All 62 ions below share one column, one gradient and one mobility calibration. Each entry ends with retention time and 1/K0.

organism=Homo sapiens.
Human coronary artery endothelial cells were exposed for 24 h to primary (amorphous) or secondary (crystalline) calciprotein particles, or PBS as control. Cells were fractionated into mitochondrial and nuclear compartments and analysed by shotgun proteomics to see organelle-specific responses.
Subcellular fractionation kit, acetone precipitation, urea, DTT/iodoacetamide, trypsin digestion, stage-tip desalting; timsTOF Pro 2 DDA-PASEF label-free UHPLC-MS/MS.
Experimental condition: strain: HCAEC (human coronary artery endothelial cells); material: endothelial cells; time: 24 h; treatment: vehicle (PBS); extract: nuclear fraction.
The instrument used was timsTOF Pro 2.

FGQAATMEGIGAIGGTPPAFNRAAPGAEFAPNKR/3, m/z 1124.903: 38.1 min, 1/K0 1.157
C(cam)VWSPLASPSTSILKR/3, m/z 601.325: 36.4 min, 1/K0 0.895
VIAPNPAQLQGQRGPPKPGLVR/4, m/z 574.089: 23.9 min, 1/K0 0.900
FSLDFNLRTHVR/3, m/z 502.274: 30.4 min, 1/K0 0.772
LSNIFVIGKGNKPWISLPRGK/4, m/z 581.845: 36.8 min, 1/K0 0.854
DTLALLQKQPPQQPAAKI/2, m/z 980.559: 31.8 min, 1/K0 1.219
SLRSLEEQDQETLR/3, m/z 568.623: 18.1 min, 1/K0 0.830
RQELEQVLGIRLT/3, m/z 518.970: 38.0 min, 1/K0 0.812
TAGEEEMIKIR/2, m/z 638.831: 17.4 min, 1/K0 0.928
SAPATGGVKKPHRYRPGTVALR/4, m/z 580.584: 9.6 min, 1/K0 0.864
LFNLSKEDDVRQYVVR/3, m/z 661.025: 30.4 min, 1/K0 0.913
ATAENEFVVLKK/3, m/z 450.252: 19.8 min, 1/K0 0.734
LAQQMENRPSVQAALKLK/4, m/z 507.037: 22.1 min, 1/K0 0.811
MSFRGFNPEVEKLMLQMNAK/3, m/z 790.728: 42.4 min, 1/K0 1.008
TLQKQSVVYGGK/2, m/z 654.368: 9.5 min, 1/K0 0.977
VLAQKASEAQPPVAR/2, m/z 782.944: 12.0 min, 1/K0 1.068
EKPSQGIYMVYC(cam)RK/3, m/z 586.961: 16.2 min, 1/K0 0.861
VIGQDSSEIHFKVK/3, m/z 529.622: 18.1 min, 1/K0 0.811
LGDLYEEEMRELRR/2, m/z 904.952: 27.9 min, 1/K0 1.122
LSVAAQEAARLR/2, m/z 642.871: 16.8 min, 1/K0 0.991
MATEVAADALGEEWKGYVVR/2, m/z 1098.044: 40.6 min, 1/K0 1.305
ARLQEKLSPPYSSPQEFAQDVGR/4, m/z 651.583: 29.6 min, 1/K0 0.927
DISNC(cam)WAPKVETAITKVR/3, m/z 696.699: 33.5 min, 1/K0 0.929
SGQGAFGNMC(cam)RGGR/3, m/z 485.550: 10.1 min, 1/K0 0.745
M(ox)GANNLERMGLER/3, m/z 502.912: 16.7 min, 1/K0 0.794
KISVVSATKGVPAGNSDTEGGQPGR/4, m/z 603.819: 14.6 min, 1/K0 0.919
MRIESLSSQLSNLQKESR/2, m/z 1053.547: 28.5 min, 1/K0 1.190
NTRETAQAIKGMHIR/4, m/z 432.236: 11.3 min, 1/K0 0.744
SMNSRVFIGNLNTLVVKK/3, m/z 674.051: 33.0 min, 1/K0 0.918
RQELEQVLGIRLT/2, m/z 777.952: 37.9 min, 1/K0 1.017
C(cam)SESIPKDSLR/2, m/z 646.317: 11.5 min, 1/K0 0.973
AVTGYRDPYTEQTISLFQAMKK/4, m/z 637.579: 37.7 min, 1/K0 0.884
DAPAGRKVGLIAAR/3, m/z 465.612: 12.5 min, 1/K0 0.808
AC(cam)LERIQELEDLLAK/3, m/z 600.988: 43.4 min, 1/K0 0.827
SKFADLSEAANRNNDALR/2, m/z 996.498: 18.2 min, 1/K0 1.207
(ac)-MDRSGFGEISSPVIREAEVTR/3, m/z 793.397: 38.3 min, 1/K0 0.981
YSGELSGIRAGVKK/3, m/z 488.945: 12.1 min, 1/K0 0.773
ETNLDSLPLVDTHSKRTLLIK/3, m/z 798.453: 33.2 min, 1/K0 1.017
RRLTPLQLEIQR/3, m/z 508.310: 21.6 min, 1/K0 0.783
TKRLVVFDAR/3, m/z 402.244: 13.8 min, 1/K0 0.759
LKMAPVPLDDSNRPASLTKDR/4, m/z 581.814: 22.2 min, 1/K0 0.885
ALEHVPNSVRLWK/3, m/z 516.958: 23.5 min, 1/K0 0.808
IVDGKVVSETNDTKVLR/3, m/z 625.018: 17.0 min, 1/K0 0.898
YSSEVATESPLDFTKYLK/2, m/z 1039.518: 43.8 min, 1/K0 1.261
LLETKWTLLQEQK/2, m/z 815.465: 32.0 min, 1/K0 1.100
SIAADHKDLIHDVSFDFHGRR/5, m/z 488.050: 24.1 min, 1/K0 0.840
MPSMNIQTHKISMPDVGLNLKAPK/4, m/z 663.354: 36.0 min, 1/K0 0.952
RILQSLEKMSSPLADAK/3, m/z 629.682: 28.2 min, 1/K0 0.909
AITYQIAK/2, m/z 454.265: 16.2 min, 1/K0 0.783
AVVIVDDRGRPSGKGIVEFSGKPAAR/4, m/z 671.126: 21.0 min, 1/K0 0.949
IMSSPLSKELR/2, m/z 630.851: 19.8 min, 1/K0 0.980
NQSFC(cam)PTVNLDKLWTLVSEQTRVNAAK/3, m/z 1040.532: 49.9 min, 1/K0 1.186
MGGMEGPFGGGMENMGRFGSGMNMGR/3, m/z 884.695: 40.4 min, 1/K0 0.961
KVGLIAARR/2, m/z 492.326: 8.4 min, 1/K0 0.852
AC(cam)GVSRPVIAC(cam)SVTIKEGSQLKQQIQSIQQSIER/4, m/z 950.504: 40.6 min, 1/K0 1.112
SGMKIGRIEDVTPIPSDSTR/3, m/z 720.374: 27.3 min, 1/K0 0.871
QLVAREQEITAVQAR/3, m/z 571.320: 17.9 min, 1/K0 0.861
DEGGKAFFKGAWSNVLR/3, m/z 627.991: 35.0 min, 1/K0 0.814
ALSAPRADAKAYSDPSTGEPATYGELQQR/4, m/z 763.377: 22.9 min, 1/K0 1.027
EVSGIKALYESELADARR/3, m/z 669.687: 29.2 min, 1/K0 0.941
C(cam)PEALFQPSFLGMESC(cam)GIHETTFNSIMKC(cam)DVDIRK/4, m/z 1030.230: 46.1 min, 1/K0 1.119
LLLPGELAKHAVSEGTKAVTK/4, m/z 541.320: 31.2 min, 1/K0 0.823